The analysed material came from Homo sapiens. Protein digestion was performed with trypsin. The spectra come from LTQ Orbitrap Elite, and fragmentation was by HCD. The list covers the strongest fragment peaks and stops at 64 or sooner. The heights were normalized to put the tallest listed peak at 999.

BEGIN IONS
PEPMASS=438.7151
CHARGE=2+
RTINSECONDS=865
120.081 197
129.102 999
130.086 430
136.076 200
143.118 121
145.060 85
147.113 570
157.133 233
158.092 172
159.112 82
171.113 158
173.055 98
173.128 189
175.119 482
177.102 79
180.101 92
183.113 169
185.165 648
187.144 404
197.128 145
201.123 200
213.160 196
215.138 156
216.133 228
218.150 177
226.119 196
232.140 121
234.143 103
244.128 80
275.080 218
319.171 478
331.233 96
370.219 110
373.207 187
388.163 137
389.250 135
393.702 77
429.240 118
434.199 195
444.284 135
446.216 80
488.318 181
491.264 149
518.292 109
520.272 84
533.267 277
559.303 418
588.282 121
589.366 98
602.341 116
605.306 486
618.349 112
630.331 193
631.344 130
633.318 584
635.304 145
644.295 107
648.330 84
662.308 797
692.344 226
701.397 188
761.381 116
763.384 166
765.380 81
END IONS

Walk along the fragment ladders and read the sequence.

The 2+ precursor at m/z 438.7151 corresponds to a neutral mass of 875.416 Da.

From the C-terminus, the y series, with water plus one proton (19.018) as its origin:
y1 147.113: +128.095 = K
y2 218.150: +71.037 = A
y3 331.233: +113.083 = L/I
y4 491.264: +160.031 = C(+57.02)
y5 605.306: +114.042 = N
Delta (MH+ - last y): 271.12 = maybe D + R; order not shown

Putting the steps together: <271.12>NC(+57.02)LAK. This is not a full sequence. L is written for L/I.

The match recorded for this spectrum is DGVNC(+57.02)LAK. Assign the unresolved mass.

271.12 = DGV (calculated 271.117)
Peptide mass: 875.417 Da (calculated).

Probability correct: 99%
Annotation: 129.10 -> y1-H2O | 147.11 -> y1 | 605.31 -> y5 | 130.09 -> y1-NH3 | 201.12 -> y2-NH3 | 218.15 -> y2 | 491.26 -> y4 | 588.28 -> y5-NH3 | 173.06 -> b2 | 331.23 -> y3 | 145.06 -> a2 | 244.13 -> a3
Looks chimeric with: LVEVDSGR, charge 2, m/z 437.73; its peaks: 175.12 -> y1 | 213.16 -> b2 | 232.14 -> y2 | 319.17 -> y3 | 434.20 -> y4 | 533.27 -> y5 | 662.31 -> y6 | 761.38 -> y7